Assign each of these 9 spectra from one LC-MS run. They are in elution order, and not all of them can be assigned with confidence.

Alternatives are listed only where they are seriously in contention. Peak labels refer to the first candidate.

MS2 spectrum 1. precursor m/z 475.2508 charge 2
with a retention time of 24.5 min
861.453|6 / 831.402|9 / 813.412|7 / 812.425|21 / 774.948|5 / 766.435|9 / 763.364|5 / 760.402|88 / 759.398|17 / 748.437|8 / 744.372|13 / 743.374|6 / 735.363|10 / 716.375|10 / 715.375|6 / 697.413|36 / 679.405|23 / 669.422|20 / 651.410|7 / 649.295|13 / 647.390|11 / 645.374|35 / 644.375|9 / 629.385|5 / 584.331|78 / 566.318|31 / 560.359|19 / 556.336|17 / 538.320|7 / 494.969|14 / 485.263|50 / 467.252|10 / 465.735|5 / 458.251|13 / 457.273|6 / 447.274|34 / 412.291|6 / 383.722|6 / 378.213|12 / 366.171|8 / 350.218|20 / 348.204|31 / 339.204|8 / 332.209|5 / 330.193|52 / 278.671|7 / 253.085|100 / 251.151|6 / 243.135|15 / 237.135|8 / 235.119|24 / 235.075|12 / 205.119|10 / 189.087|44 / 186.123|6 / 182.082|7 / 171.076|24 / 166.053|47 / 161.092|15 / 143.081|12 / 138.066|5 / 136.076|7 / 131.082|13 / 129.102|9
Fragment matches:
166.05 → y(1)+
189.09 → y(2)-CH4SO+
235.08 → y(2)-H2O+
235.12 → b(2)+
237.14 → internal HV
243.14 → b(4)++
251.15 → internal LH
253.09 → y(2)+
330.19 → b(3)-H2O+
348.20 → b(3)+
350.22 → internal LHV
366.17 → y(3)+
383.72 → b(7)-H2O++
447.27 → internal PLHV
467.25 → b(4)-H2O+
485.26 → b(4)+
556.34 → a(5)+
560.36 → internal PLHVI
566.32 → b(5)-H2O+
584.33 → b(5)+
647.39 → internal PLHVIS
669.42 → a(6)+
679.41 → b(6)-H2O+
697.41 → b(6)+
715.38 → y(6)+
748.44 → y(7)-CH4SO+
766.44 → b(7)-H2O+
812.43 → y(7)+
Likeliest peptide: HPLHVISM[Oxidation] (prob. 0.99)
Protein's organism: Homo sapiens | Order not shown by the fragments: none

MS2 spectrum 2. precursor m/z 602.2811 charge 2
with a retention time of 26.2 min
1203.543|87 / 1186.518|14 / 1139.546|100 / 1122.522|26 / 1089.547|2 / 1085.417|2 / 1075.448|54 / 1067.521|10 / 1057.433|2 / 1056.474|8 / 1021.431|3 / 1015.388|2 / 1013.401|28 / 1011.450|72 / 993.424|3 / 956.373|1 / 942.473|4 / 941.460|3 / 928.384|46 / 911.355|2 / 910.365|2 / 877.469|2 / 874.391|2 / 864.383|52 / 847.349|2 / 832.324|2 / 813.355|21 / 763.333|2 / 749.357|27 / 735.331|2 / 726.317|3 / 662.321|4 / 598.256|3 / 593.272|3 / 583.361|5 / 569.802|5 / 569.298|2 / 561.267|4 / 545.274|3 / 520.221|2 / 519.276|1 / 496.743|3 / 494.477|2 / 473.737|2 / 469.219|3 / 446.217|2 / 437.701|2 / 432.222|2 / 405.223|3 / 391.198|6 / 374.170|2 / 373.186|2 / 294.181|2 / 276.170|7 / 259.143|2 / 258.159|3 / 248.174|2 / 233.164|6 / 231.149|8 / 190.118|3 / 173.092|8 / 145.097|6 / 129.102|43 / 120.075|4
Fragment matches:
248.17 → a(2)+
258.16 → b(2)-H2O+
259.14 → b(2)-NH3+
276.17 → b(2)+
373.19 → b(3)-H2O+
374.17 → b(3)-NH3+
391.20 → b(3)+
405.22 → y(3)-CH4SO+
437.70 → b(7)-NH3++
446.22 → b(7)++
469.22 → y(3)+
593.27 → parent-H2O++
598.26 → y(4)+
662.32 → y(5)-CH4SO+
726.32 → y(5)+
735.33 → b(6)+
749.36 → y(6)-CH4SO+
813.36 → y(6)+
864.38 → y(7)-CH4SO+
874.39 → b(7)-NH3+
910.37 → y(7)-H2O+
911.36 → y(7)-NH3+
928.38 → y(7)+
1011.45 → y(8)-CH4SO+
1021.43 → b(8)-NH3+
1057.43 → y(8)-H2O+
1075.45 → y(8)+
1203.54 → parent+
Likeliest peptide: KFDSQERM[Oxidation]F (prob. 0.99)
Protein's organism: Homo sapiens | Order not shown by the fragments: M8-F9

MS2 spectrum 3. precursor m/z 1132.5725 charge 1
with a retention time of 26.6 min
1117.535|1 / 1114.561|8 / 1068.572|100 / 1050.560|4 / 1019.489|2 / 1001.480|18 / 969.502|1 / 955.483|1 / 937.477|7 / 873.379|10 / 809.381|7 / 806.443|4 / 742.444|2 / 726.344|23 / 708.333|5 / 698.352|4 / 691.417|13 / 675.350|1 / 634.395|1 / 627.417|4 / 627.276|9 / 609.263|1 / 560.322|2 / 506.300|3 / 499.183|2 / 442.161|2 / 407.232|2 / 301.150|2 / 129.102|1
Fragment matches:
301.15 → internal DGK
407.23 → y(3)+
442.16 → b(3)+
499.18 → b(4)+
506.30 → y(4)+
609.26 → b(5)-H2O+
627.28 → b(5)+
627.42 → y(6)-CH4SO+
634.40 → y(5)+
691.42 → y(6)+
698.35 → a(6)+
708.33 → b(6)-H2O+
726.34 → b(6)+
742.44 → y(7)-CH4SO+
806.44 → y(7)+
809.38 → b(7)-CH4SO+
873.38 → b(7)+
937.48 → b(8)-CH4SO+
969.50 → y(8)+
1001.48 → b(8)+
1068.57 → parent-CH4SO+
1114.56 → parent-H2O+
Likeliest peptide: YYDGKVM[Oxidation]KL (prob. 0.99)
Protein's organism: Homo sapiens | Order not shown by the fragments: none

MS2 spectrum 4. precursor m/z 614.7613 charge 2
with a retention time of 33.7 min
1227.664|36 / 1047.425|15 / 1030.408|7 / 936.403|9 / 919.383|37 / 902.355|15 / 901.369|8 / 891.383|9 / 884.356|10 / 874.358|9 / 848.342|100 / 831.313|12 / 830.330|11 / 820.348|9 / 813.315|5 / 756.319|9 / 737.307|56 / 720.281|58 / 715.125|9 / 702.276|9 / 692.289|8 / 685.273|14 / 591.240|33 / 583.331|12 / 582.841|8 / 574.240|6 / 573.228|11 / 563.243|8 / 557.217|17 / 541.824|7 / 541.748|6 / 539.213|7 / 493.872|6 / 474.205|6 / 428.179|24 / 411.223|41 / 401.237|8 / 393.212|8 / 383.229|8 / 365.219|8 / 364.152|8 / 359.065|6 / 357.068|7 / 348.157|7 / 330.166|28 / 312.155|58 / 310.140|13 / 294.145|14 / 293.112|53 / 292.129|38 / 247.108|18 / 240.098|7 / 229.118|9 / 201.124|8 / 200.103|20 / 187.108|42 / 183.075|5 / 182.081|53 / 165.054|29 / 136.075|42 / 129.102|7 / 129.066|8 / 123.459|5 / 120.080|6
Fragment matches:
136.08 → Imm-Y
182.08 → y(1)+
200.10 → internal QA
292.13 → y(2)-H2O+
293.11 → y(2)-NH3+
310.14 → y(2)+
348.16 → b(3)+
364.15 → y(3)-NH3+
428.18 → internal PSGGE
557.22 → internal PSGGEE
563.24 → a(6)+
573.23 → b(6)-H2O+
591.24 → b(6)+
692.29 → a(7)+
702.28 → b(7)-H2O+
720.28 → b(7)+
820.35 → a(8)+
830.33 → b(8)-H2O+
831.31 → b(8)-NH3+
848.34 → b(8)+
891.38 → a(9)+
901.37 → b(9)-H2O+
902.36 → b(9)-NH3+
919.38 → b(9)+
1030.41 → b(10)-NH3+
1047.43 → b(10)+
Likeliest peptide: YPSGGEEQAQY (prob. 0.95)
Protein's organism: Homo sapiens | Order not shown by the fragments: Y1-S3, G4-E6

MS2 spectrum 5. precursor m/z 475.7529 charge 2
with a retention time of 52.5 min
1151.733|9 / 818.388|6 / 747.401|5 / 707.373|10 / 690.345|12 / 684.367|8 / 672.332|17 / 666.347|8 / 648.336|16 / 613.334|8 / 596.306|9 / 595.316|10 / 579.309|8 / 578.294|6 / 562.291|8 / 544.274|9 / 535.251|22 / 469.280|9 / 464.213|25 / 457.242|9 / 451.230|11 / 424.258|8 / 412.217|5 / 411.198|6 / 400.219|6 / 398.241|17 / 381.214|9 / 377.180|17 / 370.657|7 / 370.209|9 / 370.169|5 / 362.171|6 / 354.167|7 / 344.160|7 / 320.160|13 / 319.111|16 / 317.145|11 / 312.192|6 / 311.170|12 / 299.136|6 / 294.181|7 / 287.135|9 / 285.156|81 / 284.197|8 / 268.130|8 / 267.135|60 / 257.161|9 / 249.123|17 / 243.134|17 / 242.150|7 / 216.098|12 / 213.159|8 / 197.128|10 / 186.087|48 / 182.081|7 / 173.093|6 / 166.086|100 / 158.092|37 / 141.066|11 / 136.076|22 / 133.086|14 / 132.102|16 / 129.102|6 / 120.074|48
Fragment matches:
158.09 → a(2)+
166.09 → y(1)+
173.09 → internal AT
186.09 → b(2)+
213.16 → internal VL
216.10 → internal ASG
249.12 → y(2)-H2O+
257.16 → a(3)+
267.14 → y(2)+
268.13 → b(3)-NH3+
284.20 → internal AVL
285.16 → b(3)+
287.14 → internal ASGA
317.15 → internal SGAT
320.16 → y(3)-H2O+
377.18 → y(4)-H2O+
381.21 → b(4)-NH3+
398.24 → b(4)+
464.21 → y(5)-H2O+
469.28 → b(5)+
535.25 → y(6)-H2O+
595.32 → b(7)-H2O+
596.31 → b(7)-NH3+
613.33 → b(7)+
648.34 → y(7)-H2O+
666.35 → y(7)+
684.37 → b(8)+
747.40 → y(8)-H2O+
Likeliest peptide: NAVLASGATF (prob. 0.99)
Protein's organism: Homo sapiens | Order not shown by the fragments: N1-A2, S6-G7

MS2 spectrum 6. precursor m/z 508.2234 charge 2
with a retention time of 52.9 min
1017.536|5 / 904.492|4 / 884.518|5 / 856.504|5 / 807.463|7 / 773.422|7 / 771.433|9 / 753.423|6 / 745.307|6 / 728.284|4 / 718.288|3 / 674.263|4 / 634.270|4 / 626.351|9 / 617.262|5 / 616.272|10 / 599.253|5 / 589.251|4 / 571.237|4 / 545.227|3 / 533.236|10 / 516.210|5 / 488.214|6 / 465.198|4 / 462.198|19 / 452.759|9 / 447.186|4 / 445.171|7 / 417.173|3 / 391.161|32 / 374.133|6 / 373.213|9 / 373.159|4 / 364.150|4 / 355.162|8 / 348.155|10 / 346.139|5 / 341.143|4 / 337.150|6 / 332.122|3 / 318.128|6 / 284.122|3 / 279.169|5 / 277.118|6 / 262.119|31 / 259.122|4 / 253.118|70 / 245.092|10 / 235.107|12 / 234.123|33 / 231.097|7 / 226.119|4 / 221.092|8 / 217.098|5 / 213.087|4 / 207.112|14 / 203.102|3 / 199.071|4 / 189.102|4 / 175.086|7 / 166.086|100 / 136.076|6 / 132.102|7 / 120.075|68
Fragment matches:
166.09 → y(1)+
203.10 → internal TE-CO
213.09 → internal TE-H2O
231.10 → internal TE
234.12 → a(2)+
235.11 → y(2)-H2O+
245.09 → b(2)-NH3+
253.12 → y(2)+
262.12 → b(2)+
277.12 → internal FE
318.13 → internal TES
348.16 → internal FEA
364.15 → y(3)-H2O+
374.13 → b(3)-NH3+
391.16 → b(3)+
445.17 → b(4)-NH3+
462.20 → b(4)+
465.20 → y(4)-H2O+
516.21 → b(5)-NH3+
533.24 → b(5)+
616.27 → b(6)-H2O+
617.26 → b(6)-NH3+
Likeliest peptide: NFEAATESF (prob. 0.99)
Protein's organism: Homo sapiens | Order not shown by the fragments: N1-F2, T6-E7

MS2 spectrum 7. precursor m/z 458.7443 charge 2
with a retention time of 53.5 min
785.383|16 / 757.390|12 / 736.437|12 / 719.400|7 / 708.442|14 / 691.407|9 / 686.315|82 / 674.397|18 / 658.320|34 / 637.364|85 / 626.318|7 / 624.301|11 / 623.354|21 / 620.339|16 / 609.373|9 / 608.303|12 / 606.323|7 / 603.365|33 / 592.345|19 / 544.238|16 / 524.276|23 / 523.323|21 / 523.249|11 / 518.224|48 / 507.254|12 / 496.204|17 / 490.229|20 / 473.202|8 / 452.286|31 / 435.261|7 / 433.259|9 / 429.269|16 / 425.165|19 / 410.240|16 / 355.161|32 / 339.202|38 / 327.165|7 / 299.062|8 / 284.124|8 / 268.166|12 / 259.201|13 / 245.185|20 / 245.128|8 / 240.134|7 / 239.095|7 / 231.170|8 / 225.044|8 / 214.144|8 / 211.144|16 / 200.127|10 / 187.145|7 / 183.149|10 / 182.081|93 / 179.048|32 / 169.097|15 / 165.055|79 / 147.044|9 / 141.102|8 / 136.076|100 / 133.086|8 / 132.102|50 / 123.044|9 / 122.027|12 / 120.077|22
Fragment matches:
132.10 → y(1)+
136.08 → Imm-Y
231.17 → y(2)+
240.13 → internal APA
268.17 → internal PAV
284.12 → internal PEG
339.20 → internal APAV
355.16 → internal PEGA
490.23 → a(5)+
518.22 → b(5)+
523.25 → internal PEGAPA
658.32 → a(7)+
686.32 → b(7)+
757.39 → a(8)+
785.38 → b(8)+
Likeliest peptide: YPEGAPAVL (prob. 0.70) / LPGAISDMI (prob. 0.15)
Another sequence also explains some of the peaks.

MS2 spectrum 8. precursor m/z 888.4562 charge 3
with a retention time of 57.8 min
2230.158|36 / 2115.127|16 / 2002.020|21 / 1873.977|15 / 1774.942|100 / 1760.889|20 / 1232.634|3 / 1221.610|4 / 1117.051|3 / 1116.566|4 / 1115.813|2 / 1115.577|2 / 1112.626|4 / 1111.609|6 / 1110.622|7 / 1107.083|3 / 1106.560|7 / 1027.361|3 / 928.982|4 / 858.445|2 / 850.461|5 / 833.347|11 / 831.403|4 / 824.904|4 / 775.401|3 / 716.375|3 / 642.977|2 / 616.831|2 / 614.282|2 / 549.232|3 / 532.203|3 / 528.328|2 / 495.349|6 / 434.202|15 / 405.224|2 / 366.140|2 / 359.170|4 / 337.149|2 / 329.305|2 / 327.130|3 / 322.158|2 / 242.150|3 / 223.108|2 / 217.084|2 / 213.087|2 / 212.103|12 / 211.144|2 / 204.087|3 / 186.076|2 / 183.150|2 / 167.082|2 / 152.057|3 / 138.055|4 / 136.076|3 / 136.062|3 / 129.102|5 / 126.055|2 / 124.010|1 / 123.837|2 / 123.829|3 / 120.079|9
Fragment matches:
120.08 → Imm-F
183.15 → internal PI-CO
211.14 → internal PI
212.10 → internal PN
213.09 → internal DP
223.11 → y(2)+
242.15 → internal LQ
327.13 → internal DPN
337.15 → y(3)+
359.17 → internal PNF
405.22 → b(4)+
434.20 → y(4)+
532.20 → y(5)-NH3+
549.23 → y(5)+
616.83 → b(11)++
716.38 → b(13)++
928.98 → b(17)-NH3++
1106.56 → b(20)-H2O++
1107.08 → b(20)-NH3++
1115.58 → b(20)++
1232.63 → b(11)+
1760.89 → b(16)+
1873.98 → b(17)+
2002.02 → b(18)+
2115.13 → b(19)+
2230.16 → b(20)+
Likeliest peptide: GPIHKNQKDDVAQTDLLQIDPNFG (prob. 0.90)
Protein's organism: Homo sapiens | Order not shown by the fragments: G1-H4, K5-V11, A12-Q13, T14-L16, F23-G24

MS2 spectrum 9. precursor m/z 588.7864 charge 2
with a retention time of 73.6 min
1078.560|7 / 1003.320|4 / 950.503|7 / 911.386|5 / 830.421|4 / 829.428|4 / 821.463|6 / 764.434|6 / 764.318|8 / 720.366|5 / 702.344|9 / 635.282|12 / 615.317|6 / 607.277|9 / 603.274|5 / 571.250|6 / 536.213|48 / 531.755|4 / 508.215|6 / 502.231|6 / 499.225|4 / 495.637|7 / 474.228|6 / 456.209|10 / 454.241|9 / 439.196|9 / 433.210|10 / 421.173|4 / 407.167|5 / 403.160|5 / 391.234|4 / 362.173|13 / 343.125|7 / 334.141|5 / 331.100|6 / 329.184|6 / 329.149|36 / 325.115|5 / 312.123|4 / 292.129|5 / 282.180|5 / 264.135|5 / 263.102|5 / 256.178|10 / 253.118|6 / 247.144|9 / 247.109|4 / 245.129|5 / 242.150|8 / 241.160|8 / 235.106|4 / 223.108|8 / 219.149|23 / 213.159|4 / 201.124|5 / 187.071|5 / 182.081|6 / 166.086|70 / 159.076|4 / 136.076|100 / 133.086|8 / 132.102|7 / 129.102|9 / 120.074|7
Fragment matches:
136.08 → Imm-Y
159.08 → internal AS
166.09 → y(1)+
187.07 → internal DA
201.12 → internal SI
219.15 → a(2)+
242.15 → internal IQ
247.14 → b(2)+
263.10 → internal FD
264.14 → internal QY-CO
292.13 → internal QY
329.15 → y(2)+
329.18 → internal SIQ
334.14 → internal FDA
362.17 → b(3)+
421.17 → internal FDAS
433.21 → b(4)+
502.23 → b(5)-H2O+
607.28 → b(6)+
702.34 → b(7)-H2O+
720.37 → b(7)+
830.42 → b(8)-H2O+
Likeliest peptide: VFDASSIQYF (prob. 0.99)
Protein's organism: Homo sapiens | Order not shown by the fragments: V1-F2

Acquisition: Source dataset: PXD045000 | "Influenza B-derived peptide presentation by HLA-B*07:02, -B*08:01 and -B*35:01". Species of origin: Homo sapiens. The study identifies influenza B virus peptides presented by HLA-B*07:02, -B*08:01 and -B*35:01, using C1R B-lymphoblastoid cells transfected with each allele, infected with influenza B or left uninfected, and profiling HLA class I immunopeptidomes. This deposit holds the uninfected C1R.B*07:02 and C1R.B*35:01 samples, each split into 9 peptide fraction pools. Sample conditions: strain: C1R.B*35:01; material: B-lymphoblastoid cells; genotype: transfected with HLA-B*35:01; treatment: uninfected; extract: HLA class I peptides immunopurified with W6/32 antibody; fraction: pool 7. The peptides were analyzed without enzymatic digestion. Instrument of acquisition: Q Exactive.